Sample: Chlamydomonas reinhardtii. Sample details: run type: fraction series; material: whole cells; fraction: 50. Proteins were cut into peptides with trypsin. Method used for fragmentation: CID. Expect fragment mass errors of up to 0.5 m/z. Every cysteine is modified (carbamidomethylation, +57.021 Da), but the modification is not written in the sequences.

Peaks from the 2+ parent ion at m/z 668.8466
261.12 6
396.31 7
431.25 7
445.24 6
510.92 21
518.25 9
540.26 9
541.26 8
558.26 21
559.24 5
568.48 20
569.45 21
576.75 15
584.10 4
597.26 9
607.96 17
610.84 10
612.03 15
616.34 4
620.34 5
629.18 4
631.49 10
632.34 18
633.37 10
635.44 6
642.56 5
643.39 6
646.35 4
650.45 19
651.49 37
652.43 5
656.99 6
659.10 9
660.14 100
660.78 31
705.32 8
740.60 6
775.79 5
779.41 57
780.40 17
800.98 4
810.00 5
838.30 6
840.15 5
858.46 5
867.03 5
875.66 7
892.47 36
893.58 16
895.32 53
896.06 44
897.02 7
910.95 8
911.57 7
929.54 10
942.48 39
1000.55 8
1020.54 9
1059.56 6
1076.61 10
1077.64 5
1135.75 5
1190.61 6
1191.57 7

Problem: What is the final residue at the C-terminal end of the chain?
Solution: Residue: lysine (K).

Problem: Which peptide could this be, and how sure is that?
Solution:
1) NSDKIFNSGINK 99%

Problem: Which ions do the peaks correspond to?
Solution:
mz,ion
261.12,y2+
431.25,y4+
445.24,b4+
510.92,y9++
518.25,y5+
540.26,b5-H2O+
558.26,b5+
559.24,b5+ isotope
568.48,y10++
612.03,y11++
632.34,y6+
633.37,y6+ isotope
660.14,precursor-H2O++
660.78,precursor-NH3++
705.32,b6+
779.41,y7+
780.40,y7+ isotope
892.47,y8+
893.58,y8+ isotope
1020.54,y9+
1059.56,b10-NH3+
1076.61,b10+
1077.64,b10+ isotope
1135.75,y10+
1190.61,b11+

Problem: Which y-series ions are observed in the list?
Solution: y2, y4, y5, y6, y7, y8, y9, y10 and y11.

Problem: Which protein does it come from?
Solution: Protein disulfide-isomerase (PDI, O48949), residues 271 to 282.

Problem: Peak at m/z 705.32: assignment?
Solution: m/z 705.32 is due to b6+, that is, the first 6 residues (NSDKIF), charge 1+.